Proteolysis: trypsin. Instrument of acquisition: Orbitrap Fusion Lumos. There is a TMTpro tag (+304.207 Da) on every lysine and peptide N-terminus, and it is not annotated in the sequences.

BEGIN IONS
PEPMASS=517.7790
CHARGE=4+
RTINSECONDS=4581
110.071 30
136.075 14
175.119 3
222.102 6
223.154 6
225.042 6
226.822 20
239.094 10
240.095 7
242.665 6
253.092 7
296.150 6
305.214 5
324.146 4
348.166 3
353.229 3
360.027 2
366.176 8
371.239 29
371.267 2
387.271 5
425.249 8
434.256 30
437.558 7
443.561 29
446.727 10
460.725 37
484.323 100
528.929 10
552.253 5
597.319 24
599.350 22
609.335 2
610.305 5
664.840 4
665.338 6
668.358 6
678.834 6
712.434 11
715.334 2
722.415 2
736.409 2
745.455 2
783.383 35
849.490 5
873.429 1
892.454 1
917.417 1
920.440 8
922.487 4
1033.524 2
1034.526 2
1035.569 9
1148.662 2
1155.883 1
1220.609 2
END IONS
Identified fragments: 484.323 = y4+; 460.725 = b5++; 783.383 = b4+; 434.256 = b1+; 110.071 = imm(H); 597.319 = b2+; 599.350 = y5+; 136.075 = imm(Y); 712.434 = y6+; 528.929 = b10+++; 1035.569 = y8+; 425.249 = y7++; 366.176 = int. DHI; 920.440 = b5+; 253.092 = int. DH; 296.150 = int. WH-CO; 668.358 = b3+; 242.665 = y4++; 678.834 = b8++; 552.253 = int. DHIW; 849.490 = y7+; 305.214 = whole tag; 610.305 = b7++; 387.271 = y3+; 324.146 = int. WH; 353.229 = int. PVR; 1148.662 = y9+; 1034.526 = b6+ isotope; 1033.524 = b6+
Possible sequences:
* EYADHIWHIDPVRL	near certain
Molecular formula: C90[13C]7H143N23[15N]2O25; Precursor mass error: +0.3 ppm; Intensity explained: 71%; Bonds covered: 11 of 13; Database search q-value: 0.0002; Measured neutral mass: 2067.087 Da